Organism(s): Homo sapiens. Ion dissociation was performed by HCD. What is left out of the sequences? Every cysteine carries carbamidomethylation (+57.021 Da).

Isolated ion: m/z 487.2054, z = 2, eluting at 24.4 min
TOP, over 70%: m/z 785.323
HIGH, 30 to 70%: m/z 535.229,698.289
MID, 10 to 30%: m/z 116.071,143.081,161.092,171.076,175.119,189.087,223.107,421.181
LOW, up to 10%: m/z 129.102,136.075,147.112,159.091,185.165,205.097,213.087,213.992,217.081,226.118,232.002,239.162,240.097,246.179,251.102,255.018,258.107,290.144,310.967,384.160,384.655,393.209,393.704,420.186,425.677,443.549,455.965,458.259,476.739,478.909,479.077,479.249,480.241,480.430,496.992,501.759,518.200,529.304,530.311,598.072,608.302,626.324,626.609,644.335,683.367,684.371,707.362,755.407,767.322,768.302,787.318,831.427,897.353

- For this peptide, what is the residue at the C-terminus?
  Arginine, written R.

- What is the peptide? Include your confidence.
  STSYNMDR (secure, 99%)

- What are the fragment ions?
  136.075 = immonium Y, 161.092 = a2, 171.076 = b2-H2O, 175.119 = y1, 189.087 = b2, 223.107 = int. SY-CO, 251.102 = int. SY, 258.107 = b3-H2O, 290.144 = y2, 384.160 = y6-H2O++, 384.655 = y6-NH3++, 421.181 = y3, 518.200 = y4-NH3, 535.229 = y4, 698.289 = y5, 767.322 = y6-H2O, 768.302 = y6-NH3, 785.323 = y6

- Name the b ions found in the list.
  b2.

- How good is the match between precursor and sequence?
  The mass error is -0.9 ppm, as the calculated m/z is 487.2058.

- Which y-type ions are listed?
  y1, y2, y3, y4, y5 and y6.